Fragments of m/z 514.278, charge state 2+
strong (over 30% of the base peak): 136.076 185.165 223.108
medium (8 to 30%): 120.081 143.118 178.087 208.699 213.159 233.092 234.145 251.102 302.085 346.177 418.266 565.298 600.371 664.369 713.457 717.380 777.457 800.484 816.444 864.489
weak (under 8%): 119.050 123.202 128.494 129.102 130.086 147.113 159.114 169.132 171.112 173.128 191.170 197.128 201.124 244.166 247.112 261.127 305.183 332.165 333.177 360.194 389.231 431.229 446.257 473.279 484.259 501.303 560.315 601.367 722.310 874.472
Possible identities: {"YSLVM(+15.99)LASK": 0.99}
Modified residues: oxidation on M5; Chemical formula: C46H78N10O14S; Calculated monoisotopic mass: 1026.5420 Da; Matched intensity: 76%; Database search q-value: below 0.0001; Neutral mass: 1026.541 Da; Residues the ladder does not order: none
Assigned peaks: 129.102 y1-H2O+, 130.086 y1-NH3+, 136.076 immonium Y, 147.113 y1+, 185.165 internal LV-CO, 201.124 y4-NH3++, 213.159 internal LV, 223.108 a2+, 233.092 b2-H2O+, 234.145 y2+, 247.112 internal VM(+15.99), 251.102 b2+, 261.127 internal M(+15.99)L, 305.183 y3+, 332.165 internal M(+15.99)LA, 346.177 b3-H2O+, 360.194 internal LVM(+15.99), 389.231 y7++, 418.266 y4+, 473.279 internal LVM(+15.99)L, 501.303 y5-CH4SO+, 565.298 y5+, 600.371 y6-CH4SO+, 664.369 y6+, 713.457 y7-CH4SO+, 777.457 y7+, 800.484 y8-CH4SO+, 864.489 y8+

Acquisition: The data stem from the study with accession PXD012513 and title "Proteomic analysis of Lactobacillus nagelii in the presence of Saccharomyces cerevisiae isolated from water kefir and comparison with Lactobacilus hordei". Recorded for this sample: organism: Liquorilactobacillus hordei; strain: TMW 1.1822; material: whole culture cells; treatment: none (single culture); time: 10 hour; medium: water kefir medium. The digestion used trypsin. Mass spectrometer Q Exactive HF, fragmentation HCD.